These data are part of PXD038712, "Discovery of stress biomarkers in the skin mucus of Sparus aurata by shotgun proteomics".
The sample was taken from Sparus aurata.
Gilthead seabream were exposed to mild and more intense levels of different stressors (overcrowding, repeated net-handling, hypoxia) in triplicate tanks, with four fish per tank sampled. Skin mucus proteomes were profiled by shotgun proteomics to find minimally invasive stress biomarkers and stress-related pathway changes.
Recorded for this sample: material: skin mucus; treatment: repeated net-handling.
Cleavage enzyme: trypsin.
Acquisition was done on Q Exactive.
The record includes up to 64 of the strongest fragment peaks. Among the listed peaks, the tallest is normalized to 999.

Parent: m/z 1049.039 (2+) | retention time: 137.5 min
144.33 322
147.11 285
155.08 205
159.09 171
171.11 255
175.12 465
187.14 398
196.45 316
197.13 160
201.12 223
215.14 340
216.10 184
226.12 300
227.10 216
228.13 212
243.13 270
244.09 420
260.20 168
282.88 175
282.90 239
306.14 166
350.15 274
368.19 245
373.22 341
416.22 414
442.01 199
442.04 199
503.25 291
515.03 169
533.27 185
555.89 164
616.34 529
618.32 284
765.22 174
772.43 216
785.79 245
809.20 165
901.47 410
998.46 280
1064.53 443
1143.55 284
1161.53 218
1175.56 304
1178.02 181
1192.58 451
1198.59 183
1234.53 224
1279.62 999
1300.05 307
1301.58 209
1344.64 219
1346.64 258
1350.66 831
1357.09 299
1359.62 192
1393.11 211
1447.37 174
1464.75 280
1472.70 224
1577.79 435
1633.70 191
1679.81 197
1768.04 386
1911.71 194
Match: TLFGTNLASQYEGVLSGPSR, almost certain
Modified residues: none
Formula: C92H145N25O31
Monoisotopic mass: 2096.0538 Da
Matched intensity: 38%
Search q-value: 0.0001
Taxon: Sparus aurata
Observed mass: 2096.063 Da
Explained peaks: 175.12: y1, 416.22: y4, 503.25: y5, 616.34: y6, 772.43: y8, 901.47: y9, 1064.53: y10, 1192.58: y11, 1279.62: y12, 1350.66: y13, 1577.79: y15, 215.14: b2, 1175.56: y11-NH3, 197.13: b2-H2O, 187.14: a2, 306.14: int(FGT)